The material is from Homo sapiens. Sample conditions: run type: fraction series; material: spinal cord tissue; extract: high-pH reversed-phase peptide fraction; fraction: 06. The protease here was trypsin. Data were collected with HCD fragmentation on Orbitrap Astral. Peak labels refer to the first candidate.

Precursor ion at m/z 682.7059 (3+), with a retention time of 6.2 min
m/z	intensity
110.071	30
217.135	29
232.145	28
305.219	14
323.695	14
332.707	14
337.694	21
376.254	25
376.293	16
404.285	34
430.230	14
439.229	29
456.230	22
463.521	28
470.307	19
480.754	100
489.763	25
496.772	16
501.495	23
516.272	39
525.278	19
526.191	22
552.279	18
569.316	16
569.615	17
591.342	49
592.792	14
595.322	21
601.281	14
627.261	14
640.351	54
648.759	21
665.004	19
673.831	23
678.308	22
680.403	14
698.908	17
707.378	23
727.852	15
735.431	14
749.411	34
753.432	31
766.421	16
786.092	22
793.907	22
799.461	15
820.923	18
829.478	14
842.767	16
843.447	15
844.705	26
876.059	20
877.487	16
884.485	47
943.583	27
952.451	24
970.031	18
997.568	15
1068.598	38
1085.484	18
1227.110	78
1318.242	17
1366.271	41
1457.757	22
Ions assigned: 232.145 y_2, 456.230 y_4, 569.316 y_5, 640.351 y_6, 753.432 y_7, 884.485 y_8, 997.568 y_9, 1068.598 y_10, 376.254 b_1, 591.342 b_3, 749.411 b_5, 877.487 b_6, 552.279 y_5-17, 735.431 y_7-18, 110.071 immonium H
Putative peptide: (tmtpro)-ASQTGQTALMLAISHGR (confidence 99%)
Mass error: -2.6 ppm; Matched intensity: 28%; Backbone bonds with an ion: 12 of 16; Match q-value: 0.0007; Organism: Homo sapiens; Neutral mass: 2045.096 Da; Order not shown by the fragments: S2-Q3, T4-G5, S14-H15, G16-R17